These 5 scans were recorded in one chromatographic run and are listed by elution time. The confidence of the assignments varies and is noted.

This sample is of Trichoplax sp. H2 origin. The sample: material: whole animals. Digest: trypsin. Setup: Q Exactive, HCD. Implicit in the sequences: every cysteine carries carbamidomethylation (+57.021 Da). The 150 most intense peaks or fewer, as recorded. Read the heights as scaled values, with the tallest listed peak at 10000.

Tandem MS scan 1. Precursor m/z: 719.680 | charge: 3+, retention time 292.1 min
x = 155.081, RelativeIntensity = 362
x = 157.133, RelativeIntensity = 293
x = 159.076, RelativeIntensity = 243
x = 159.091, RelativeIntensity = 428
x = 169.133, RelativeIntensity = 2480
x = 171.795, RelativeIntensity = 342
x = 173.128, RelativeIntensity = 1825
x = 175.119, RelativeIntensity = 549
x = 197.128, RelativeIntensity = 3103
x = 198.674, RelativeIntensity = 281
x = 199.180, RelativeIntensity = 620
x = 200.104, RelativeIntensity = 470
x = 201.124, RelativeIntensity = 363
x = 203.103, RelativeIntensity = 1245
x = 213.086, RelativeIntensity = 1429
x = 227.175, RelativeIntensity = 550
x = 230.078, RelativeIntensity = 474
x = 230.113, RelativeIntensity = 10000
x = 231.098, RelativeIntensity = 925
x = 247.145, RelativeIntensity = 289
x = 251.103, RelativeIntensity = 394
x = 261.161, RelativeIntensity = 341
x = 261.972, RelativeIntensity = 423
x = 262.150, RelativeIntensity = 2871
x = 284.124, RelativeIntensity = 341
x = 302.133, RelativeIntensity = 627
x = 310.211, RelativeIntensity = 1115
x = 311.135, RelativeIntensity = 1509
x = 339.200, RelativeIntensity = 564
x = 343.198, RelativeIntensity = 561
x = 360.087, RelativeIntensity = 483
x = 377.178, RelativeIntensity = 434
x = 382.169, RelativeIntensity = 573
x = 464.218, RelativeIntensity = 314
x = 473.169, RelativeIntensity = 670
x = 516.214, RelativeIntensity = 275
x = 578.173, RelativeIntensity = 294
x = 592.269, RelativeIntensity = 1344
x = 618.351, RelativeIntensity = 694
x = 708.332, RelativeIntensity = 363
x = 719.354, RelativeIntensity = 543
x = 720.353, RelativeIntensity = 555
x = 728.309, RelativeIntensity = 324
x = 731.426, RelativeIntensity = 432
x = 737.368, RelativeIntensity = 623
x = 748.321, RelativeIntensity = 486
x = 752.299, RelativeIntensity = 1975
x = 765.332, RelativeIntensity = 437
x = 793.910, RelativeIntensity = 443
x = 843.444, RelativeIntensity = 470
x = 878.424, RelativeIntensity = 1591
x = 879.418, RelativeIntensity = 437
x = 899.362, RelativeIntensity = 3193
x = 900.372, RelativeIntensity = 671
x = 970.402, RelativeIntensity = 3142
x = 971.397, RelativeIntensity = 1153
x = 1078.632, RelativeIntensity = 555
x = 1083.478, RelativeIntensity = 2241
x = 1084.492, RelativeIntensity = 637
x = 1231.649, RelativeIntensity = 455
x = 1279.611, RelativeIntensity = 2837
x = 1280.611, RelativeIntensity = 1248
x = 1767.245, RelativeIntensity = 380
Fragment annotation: y1+ +R (175.12), y2+ +S (262.15), y3+ +D (377.18), y5+ +NT (592.27), y6+ +C (752.30), y7+ +F (899.36), y8+ +A (970.40), y9+ +I (1083.48), y11+ +PV (1279.61), b2+ +TE (231.10), b3+ +A (302.13), b7+ (765.33), b8+ +I (878.42), b2-H2O+ (213.09), b3-H2O+ (284.12), b7-NH3+ (748.32), a2+ (203.10), AS internal (159.08), PV-CO internal (169.13), PV internal (197.13), SY internal (251.10), IPV internal (310.21), y7+ isotope (900.37), y8+ isotope (971.40), y11+ isotope (1280.61)
Candidate peptides: {"TEASYVNIPVIAFCNTDSR": "firm"}
Modifications: only the fixed ones; Formula: C93H145N25O32S; Intensity explained: 55%; Cleavages seen: 12 of 18

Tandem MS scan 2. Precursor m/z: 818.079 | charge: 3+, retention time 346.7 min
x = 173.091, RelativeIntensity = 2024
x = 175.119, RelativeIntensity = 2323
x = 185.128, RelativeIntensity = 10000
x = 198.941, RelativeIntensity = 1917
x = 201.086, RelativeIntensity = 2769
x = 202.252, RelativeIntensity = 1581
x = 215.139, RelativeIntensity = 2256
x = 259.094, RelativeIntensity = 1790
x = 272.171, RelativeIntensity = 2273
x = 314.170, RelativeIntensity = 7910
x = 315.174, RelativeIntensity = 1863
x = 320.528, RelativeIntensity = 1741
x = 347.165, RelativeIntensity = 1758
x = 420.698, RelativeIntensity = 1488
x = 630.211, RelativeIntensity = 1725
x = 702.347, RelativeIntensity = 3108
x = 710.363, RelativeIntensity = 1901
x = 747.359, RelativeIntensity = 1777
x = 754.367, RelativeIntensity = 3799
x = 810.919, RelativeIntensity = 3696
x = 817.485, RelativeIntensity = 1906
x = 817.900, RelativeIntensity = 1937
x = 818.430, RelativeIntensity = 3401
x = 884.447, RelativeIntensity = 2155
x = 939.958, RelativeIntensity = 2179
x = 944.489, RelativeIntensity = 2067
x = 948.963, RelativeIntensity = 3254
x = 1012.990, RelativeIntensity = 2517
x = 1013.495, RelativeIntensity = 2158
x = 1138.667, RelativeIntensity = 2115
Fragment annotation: y1+ +R (175.12), y3+ +GD (347.17), y6+ +QQV (702.35), y14++ (754.37), y15++ +I (810.92), y16++ +F (884.45), y17++ +E (948.96), b2+ +LA (185.13), b3+ +E (314.17), b17++ (939.96), AE-CO internal (173.09), AE internal (201.09), EE internal (259.09), b3+ isotope (315.17)
Candidate peptides: {"LAELEEFISGPN[Deamidated]HAQIQQVGDR": "tentative", "LAELEEFISGPNHAQ[Deamidated]IQQVGDR": "speculative"}

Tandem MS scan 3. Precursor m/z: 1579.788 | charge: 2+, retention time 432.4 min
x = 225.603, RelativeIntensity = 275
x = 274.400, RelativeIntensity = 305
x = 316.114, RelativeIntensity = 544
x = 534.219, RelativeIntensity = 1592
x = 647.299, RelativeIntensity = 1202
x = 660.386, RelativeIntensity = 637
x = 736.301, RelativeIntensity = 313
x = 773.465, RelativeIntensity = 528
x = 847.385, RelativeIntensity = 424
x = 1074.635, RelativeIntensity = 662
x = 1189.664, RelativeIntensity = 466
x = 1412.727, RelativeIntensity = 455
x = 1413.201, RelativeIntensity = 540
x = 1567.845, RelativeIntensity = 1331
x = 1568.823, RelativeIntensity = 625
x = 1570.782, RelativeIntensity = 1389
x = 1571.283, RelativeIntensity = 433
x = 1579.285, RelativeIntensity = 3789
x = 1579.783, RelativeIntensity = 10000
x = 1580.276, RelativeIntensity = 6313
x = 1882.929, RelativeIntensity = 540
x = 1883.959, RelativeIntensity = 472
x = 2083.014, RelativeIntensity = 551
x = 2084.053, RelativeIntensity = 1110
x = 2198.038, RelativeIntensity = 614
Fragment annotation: y5+ (660.39), y6+ +I (773.47), y9+ +STL (1074.64), y10+ +D (1189.66), y13+ +SYK (1567.85), y16+ +AED (1882.93), y25++ (1412.73), b5+ (534.22), b6+ +I (647.30), b8+ +AE (847.39), precursor-NH3++ (1570.78), precursor++ (1579.29), DEA internal (316.11), precursor-NH3++ isotope (1571.28), precursor++ isotope (1579.78), precursor++ 2nd isotope (1580.28)
Candidate peptides: {"AFDEAIAELDSLAEDSYKDSTLIMQLLR selected as M+1": "good"}
Modifications: none; Formula: C138H221N33O49S; Intensity explained: 86%; Cleavages seen: 10 of 27

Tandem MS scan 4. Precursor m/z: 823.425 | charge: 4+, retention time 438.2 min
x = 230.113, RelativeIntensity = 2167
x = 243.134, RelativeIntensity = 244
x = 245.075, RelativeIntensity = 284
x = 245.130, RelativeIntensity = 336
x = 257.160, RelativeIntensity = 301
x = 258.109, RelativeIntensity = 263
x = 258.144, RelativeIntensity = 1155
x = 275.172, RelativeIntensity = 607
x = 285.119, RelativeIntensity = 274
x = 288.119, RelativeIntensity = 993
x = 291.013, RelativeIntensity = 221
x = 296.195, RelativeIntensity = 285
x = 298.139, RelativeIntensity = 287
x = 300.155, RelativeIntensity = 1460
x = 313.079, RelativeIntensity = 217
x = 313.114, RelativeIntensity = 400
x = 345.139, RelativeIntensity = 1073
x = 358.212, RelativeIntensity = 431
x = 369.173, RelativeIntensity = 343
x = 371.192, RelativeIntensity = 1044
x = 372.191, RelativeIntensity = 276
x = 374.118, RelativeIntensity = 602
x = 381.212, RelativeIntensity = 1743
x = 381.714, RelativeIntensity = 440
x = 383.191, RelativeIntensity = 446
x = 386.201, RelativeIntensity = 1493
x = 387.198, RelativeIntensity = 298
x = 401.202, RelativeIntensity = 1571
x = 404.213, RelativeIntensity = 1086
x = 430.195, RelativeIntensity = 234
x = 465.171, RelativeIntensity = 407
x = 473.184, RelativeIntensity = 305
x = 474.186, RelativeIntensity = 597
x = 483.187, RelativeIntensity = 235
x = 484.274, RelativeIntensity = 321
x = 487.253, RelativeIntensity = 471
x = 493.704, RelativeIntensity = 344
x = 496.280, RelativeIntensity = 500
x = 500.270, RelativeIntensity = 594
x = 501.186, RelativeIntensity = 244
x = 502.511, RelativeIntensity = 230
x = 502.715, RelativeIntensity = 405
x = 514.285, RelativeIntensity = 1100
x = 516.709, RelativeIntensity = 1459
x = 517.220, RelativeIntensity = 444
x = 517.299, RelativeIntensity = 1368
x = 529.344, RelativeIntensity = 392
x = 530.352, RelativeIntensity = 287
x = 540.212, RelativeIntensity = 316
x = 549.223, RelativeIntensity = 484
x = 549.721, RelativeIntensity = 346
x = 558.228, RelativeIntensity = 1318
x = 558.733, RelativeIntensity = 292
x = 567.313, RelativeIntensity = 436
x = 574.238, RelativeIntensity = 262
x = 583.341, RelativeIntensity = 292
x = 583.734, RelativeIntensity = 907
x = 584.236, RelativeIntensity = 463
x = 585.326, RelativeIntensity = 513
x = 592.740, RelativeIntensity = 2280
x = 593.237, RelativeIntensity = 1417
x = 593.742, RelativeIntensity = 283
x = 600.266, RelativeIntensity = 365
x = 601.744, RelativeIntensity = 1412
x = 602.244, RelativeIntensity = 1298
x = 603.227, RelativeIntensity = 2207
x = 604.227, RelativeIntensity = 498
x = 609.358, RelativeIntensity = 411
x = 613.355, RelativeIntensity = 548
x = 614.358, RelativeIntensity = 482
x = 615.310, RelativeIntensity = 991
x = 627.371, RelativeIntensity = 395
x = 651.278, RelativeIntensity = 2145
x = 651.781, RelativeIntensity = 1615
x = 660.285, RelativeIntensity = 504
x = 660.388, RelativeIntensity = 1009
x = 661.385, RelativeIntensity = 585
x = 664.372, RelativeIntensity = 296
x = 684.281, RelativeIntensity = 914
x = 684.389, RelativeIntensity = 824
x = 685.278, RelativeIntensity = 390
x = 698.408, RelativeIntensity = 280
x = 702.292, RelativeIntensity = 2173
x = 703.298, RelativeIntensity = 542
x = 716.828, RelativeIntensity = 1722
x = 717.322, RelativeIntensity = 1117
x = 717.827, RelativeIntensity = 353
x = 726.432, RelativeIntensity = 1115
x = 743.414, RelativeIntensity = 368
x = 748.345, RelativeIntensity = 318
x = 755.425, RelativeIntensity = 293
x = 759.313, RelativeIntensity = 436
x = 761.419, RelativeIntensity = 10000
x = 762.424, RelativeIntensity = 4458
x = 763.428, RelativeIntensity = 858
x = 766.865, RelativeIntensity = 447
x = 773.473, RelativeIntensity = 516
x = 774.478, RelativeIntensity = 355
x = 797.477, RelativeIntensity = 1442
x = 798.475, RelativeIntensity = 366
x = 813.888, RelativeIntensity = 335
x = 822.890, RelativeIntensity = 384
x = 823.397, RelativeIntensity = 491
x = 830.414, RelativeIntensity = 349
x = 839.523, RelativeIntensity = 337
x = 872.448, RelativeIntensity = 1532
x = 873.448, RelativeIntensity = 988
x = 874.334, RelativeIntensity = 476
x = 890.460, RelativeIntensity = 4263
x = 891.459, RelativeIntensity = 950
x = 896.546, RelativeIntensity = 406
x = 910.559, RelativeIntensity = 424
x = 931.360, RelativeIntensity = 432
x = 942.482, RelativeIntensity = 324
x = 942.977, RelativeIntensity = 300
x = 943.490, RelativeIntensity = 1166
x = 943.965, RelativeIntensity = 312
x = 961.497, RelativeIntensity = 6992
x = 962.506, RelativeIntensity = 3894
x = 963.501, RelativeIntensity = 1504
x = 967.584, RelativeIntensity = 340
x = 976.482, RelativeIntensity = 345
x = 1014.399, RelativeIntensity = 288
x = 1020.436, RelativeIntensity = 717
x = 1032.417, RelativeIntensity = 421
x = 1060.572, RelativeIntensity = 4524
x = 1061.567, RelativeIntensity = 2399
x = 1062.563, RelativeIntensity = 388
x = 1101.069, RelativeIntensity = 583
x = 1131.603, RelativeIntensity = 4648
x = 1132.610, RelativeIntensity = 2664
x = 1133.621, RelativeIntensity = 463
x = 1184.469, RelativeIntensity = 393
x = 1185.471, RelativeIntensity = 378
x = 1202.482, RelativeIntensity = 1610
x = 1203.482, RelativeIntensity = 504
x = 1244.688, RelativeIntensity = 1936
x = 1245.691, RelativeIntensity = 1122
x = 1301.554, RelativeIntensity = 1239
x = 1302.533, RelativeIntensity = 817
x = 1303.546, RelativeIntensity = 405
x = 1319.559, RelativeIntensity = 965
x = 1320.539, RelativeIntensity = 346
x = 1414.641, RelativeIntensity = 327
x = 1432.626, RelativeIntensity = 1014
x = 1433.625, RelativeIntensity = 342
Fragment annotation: y2+ +QK (275.17), y3+ +E (404.21), y4+ +L (517.30), y5+ +F (664.37), y6+ +P (761.42), y6++ (381.21), y7+ +E (890.46), y8+ +A (961.50), y9+ +V (1060.57), y10+ +A (1131.60), y11+ +L (1244.69), b2+ +TQ (230.11), b3+ +D (345.14), b4+ +E (474.19), b5+ +E (603.23), b6+ +V (702.29), b7+ +G (759.31), b8+ +D (874.33), b9+ +G (931.36), b10+ +T (1032.42), b13+ +TSV (1319.56), b14+ +I (1432.63), y2-H2O+ (257.16), y2-NH3+ (258.14), y3-H2O+ (386.20), y4-NH3+ (500.27), y6-H2O+ (743.41), y7-H2O+ (872.45), y8-H2O+ (943.49), b6-H2O+ (684.28), b10-H2O+ (1014.40), b12-H2O+ (1202.48), b13-H2O+ (1301.55), b13-NH3+ (1302.53), b14-H2O+ (1414.64), EL internal (243.13), DE internal (245.08), PF internal (245.13), EQ internal (258.11), TGE internal (288.12), AEP internal (298.14), GEL internal (300.16), PFL internal (358.21), LEQ internal (371.19), DEE internal (374.12), LTGE internal (401.20), DEEV internal (473.18), EPFL internal (487.25), PFLEQ internal (615.31), y6++ isotope (381.71), b5+ isotope (604.23), b6-H2O+ isotope (685.28), b6+ isotope (703.30), y6+ isotope (762.42), y6+ 2nd isotope (763.43), y7-H2O+ isotope (873.45), y7+ isotope (891.46), y8+ isotope (962.51), y8+ 2nd isotope (963.50), y9+ isotope (1061.57), y9+ 2nd isotope (1062.56), y10+ isotope (1132.61), y10+ 2nd isotope (1133.62), b12-H2O+ isotope (1203.48), y11+ isotope (1245.69), b13-NH3+ isotope (1303.55), b14+ isotope (1433.63)
Candidate peptides: {"TQDEEVGDGTTSVIVLTGELLAVAEPFLEQK selected as M+2": "firm"}
Modifications: none; Formula: C144H234N34O53; Intensity explained: 67%; Cleavages seen: 21 of 30

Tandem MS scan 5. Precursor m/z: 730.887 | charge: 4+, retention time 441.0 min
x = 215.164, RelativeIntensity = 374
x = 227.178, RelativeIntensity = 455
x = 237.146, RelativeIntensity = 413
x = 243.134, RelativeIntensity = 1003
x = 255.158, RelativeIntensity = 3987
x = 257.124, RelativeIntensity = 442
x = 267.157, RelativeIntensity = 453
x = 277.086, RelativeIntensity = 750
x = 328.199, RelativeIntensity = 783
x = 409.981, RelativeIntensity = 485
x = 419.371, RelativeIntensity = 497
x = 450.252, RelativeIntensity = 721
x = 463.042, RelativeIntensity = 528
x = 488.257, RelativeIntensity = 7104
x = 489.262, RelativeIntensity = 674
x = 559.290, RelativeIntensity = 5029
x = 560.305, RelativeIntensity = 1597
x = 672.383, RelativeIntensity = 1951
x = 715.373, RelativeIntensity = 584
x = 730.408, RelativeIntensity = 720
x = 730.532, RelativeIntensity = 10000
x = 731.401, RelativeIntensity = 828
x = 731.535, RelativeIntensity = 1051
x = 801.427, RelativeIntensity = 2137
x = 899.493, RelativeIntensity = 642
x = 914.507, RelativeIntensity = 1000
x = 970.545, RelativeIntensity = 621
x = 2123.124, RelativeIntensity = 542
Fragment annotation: y5+ (488.26), y6+ +A (559.29), y7+ +L (672.38), y8+ +E (801.43), y9+ +L (914.51), b8+ (715.37), b10+ +LA (899.49), b11+ +A (970.55), EI internal (243.13), NAA internal (257.12), M[Oxidation]E internal (277.09), y5+ isotope (489.26)
Candidate peptides: {"VGAGAPVYLAAVM[Oxidation]EYLAAEILELAGNAAR selected as M+1": "good"}
Modifications: oxidation on M13; Formula: C131H211N33O40S; Intensity explained: 48%; Cleavages seen: 8 of 28